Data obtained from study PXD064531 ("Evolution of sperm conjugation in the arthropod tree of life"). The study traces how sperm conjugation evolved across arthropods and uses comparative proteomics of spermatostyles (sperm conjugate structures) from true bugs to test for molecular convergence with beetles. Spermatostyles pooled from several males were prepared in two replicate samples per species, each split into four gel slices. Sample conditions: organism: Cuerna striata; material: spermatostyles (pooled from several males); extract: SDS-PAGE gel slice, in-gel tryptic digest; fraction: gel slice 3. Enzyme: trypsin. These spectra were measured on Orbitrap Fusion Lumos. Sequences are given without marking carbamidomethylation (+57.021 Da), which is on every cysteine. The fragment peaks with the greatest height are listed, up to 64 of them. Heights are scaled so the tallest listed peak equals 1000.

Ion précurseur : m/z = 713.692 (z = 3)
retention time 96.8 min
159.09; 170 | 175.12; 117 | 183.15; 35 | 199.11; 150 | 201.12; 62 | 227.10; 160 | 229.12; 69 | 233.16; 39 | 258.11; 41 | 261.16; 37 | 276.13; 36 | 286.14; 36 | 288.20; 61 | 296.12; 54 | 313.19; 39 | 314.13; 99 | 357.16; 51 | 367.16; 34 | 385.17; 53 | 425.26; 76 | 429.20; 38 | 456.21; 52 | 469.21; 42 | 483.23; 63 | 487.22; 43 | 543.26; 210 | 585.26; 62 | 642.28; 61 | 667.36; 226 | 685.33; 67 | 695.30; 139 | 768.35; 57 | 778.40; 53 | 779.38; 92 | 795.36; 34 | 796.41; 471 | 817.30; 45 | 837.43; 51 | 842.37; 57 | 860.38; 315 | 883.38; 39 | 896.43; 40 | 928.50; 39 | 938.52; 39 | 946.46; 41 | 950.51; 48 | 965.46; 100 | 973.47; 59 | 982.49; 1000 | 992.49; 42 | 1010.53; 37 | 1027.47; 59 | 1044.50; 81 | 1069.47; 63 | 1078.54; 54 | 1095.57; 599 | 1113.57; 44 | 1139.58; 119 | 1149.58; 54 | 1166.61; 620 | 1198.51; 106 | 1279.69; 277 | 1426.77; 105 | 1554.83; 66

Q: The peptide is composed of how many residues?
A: The peptide has 19 residues.

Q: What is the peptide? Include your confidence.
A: PESAAEGAFLALWENQHLR
Chance of being right: 99%

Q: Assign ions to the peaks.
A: 159.09: Imm-W; 175.12: y1; 199.11: a2; 227.10: b2; 233.16: internal-FL-CO; 258.11: internal-AEG; 261.16: internal-FL; 276.13: internal-GAF; 286.14: a3; 288.20: y2; 296.12: b3-H2O; 314.13: b3; 367.16: b4-H2O; 385.17: b4; 425.26: y3; 456.21: b5; 483.23: y7-NH3²⁺; 543.26: internal-LWEN; 585.26: b6; 642.28: b7; 667.36: y5; 695.30: b8-H2O; 778.40: y6-H2O; 779.38: y6-NH3; 796.41: y6; 842.37: b9-H2O; 860.38: b9; 965.46: y7-NH3; 973.47: b10; 982.49: y7; 1044.50: b11; 1078.54: y8-NH3; 1095.57: y8; 1139.58: b12-H2O; 1149.58: y9-NH3; 1166.61: y9; 1279.69: y10; 1426.77: y11; 1554.83: y13